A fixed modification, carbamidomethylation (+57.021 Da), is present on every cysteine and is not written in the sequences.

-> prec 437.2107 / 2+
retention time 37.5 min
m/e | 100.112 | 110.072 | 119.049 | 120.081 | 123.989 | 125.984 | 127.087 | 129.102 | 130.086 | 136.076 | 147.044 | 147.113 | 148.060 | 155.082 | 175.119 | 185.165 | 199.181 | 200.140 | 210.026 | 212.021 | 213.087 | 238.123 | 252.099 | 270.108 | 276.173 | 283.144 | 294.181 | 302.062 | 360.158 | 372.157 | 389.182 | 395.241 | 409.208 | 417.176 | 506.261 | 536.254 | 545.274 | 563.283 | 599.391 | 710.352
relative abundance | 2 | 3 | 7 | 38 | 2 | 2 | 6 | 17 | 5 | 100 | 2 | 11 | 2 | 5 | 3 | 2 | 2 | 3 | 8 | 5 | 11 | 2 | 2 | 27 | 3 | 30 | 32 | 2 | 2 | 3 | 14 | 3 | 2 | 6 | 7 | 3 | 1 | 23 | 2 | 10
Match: YFGPDFK, probability 99%
Formula: C44H56N8O11
Precursor mass error: -0.0 ppm
Share of listed intensity explained: 82%
Bonds covered: 6 of 6
Specificity: one end was not made by the enzyme
Residues whose order the peaks leave open: none
Annotation: 120.081 is F immonium, 127.087 is int. GP-CO, 129.102 is y1-H2O, 130.086 is y1-NH3, 136.076 is Y immonium, 147.113 is y1, 155.082 is int. GP, 213.087 is int. PD, 270.108 is int. GPD, 276.173 is y2-H2O, 283.144 is a2, 294.181 is y2, 360.158 is int. PDF, 409.208 is y3, 417.176 is int. FGPD, 506.261 is y4, 545.274 is y5-H2O, 563.283 is y5, 710.352 is y6

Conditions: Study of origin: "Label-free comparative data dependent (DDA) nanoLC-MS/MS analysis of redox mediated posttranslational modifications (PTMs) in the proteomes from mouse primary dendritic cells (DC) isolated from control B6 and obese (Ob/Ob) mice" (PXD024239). Species sampled: Mus musculus. Protease for the digest: trypsin. Run on Q Exactive HF.